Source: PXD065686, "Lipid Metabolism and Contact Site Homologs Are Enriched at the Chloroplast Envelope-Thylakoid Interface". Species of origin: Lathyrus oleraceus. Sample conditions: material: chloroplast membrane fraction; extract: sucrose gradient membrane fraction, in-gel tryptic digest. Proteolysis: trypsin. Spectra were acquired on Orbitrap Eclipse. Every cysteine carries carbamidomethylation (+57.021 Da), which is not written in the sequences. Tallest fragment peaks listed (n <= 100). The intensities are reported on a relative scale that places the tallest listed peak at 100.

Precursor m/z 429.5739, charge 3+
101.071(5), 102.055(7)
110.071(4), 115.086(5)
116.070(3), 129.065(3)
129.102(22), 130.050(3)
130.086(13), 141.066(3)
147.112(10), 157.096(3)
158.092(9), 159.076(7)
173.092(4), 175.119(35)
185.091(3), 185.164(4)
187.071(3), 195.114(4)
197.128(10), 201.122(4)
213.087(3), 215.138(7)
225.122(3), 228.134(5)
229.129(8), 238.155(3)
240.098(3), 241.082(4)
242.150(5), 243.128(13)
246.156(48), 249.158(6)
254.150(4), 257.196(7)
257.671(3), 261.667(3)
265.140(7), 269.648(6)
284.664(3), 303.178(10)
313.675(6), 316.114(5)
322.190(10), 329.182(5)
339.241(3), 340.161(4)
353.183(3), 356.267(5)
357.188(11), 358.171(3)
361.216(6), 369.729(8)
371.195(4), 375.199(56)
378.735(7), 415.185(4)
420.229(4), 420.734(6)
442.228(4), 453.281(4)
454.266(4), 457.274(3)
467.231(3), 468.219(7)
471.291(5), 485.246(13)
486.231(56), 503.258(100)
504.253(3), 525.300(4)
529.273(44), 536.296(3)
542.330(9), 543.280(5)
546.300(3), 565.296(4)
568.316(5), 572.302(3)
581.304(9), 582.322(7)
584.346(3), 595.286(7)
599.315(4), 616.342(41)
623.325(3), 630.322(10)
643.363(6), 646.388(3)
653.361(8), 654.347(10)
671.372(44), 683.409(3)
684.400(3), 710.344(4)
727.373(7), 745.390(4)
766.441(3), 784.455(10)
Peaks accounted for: immonium Q 101.07 | immonium E 102.06 | b(2)(2+) 129.10 | y(1)-17 158.09 | int. DA-28 159.08 | y(1) 175.12 | int. DA 187.07 | y(2)-17 229.13 | int. LQ 242.15 | y(4)-18(2+) 243.13 | y(2) 246.16 | b(2) 257.20 | int. DAE 316.11 | b(3)-17 339.24 | int. ELQ-18 353.18 | b(3) 356.27 | y(3)-18 357.19 | y(3)-17 358.17 | int. ELQ 371.20 | y(3) 375.20 | int. VDAE 415.19 | int. AELQ 442.23 | b(4)-18 453.28 | b(4)-17 454.27 | b(4) 471.29 | y(4)-18 485.25 | y(4)-17 486.23 | y(4) 503.26 | b(5)-17 525.30 | b(5) 542.33 | y(5)-17 599.32 | y(5) 616.34 | b(6)-18 653.36 | b(6)-17 654.35 | b(6) 671.37 | y(6)-18 727.37 | y(6) 745.39 | b(7)-18 766.44 | b(7) 784.46
Putative peptide: KKVDAELQEAR [firm, 99%]
Precursor error: +0.7 ppm | Explained intensity: 63% | Bond coverage: 9 of 10 | Protein match: ATP synthase subunit b', chloroplastic (KIW84_020201, A0A9D5B718) | Residues: 225-235 | Taxon: Pisum sativum | Measured neutral mass: 1285.700 Da | Stretches of unproven order: none